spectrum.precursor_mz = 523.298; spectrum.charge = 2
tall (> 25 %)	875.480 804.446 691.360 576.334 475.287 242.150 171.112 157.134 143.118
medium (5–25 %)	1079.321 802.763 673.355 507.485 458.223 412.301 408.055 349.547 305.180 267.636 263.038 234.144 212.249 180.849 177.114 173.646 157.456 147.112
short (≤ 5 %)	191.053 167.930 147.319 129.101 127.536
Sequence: GLAIDTGLASK [confident, 99%]
Calculated monoisotopic mass: 1044.5815 Da
Explained intensity: 79%
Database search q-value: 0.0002
Protein: Glucans biosynthesis protein G (THSYN_12895, A0A2K8U856)
Location: 203-213
Measured neutral mass: 1044.581 Da
Matched peaks:
m/z 147.11: y1 +K
m/z 234.14: y2 +S
m/z 305.18: y3 +A
m/z 475.29: y5 +GL
m/z 576.33: y6 +T
m/z 691.36: y7 +D
m/z 804.45: y8 +I
m/z 875.48: y9 +A
m/z 171.11: b2 +GL
m/z 242.15: b3 +A
m/z 129.10: y1-18
m/z 673.36: y7-18
m/z 143.12: a2

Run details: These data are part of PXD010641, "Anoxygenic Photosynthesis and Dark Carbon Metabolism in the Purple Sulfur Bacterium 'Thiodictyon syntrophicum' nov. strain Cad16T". The biological material was derived from Candidatus Thiodictyon syntrophicum str. Cad16. Purple sulfur bacterium str. Cad16T cultures were incubated in dialysis bags in the Lake Cadagno chemocline for three months. Samples were taken during day (light) and night (dark) to compare the proteome by label-free quantitative proteomics. Recorded for this sample: strain: Cad16T; genome: GCA_002813775.1; material: cells from in situ dialysis bag culture; medium: autotrophic Pfennig's medium II; setting: Lake Cadagno chemocline, in situ. Digested with trypsin. Fragmentation by HCD; spectra measured on Q Exactive.